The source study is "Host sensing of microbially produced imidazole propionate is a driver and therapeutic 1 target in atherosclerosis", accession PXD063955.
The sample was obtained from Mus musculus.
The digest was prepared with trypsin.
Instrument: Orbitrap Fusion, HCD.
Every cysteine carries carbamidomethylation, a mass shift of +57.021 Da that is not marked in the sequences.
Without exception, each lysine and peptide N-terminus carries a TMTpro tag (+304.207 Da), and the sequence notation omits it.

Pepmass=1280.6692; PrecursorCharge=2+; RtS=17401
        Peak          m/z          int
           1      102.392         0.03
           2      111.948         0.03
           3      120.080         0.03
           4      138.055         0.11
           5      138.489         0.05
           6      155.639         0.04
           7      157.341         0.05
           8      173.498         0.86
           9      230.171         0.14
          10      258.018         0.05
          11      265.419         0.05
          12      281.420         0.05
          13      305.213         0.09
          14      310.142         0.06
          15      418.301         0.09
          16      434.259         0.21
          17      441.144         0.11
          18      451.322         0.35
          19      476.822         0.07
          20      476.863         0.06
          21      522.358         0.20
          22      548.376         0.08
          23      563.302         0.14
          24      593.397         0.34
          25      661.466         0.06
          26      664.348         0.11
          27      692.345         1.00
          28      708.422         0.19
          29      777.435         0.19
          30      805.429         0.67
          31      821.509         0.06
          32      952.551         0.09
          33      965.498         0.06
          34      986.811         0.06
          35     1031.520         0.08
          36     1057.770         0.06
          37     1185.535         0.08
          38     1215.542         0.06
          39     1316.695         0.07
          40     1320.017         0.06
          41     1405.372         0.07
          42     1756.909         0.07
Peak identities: {"692.345": "b3", "805.429": "b4", "451.322": "y1", "593.397": "y3", "434.259": "b1", "522.358": "y2", "777.435": "a4", "708.422": "y4", "563.302": "b2", "664.348": "a3", "305.213": "whole tag", "952.551": "y6", "1031.520": "b6", "821.509": "y5", "120.080": "imm F"}
Proposed peptide: EEEIPETISFEMLDAAK (99%)
Mods: only the fixed ones; Calculated mass: 2559.3275 Da; Share of listed intensity explained: 59%; Bonds covered: 11 of 16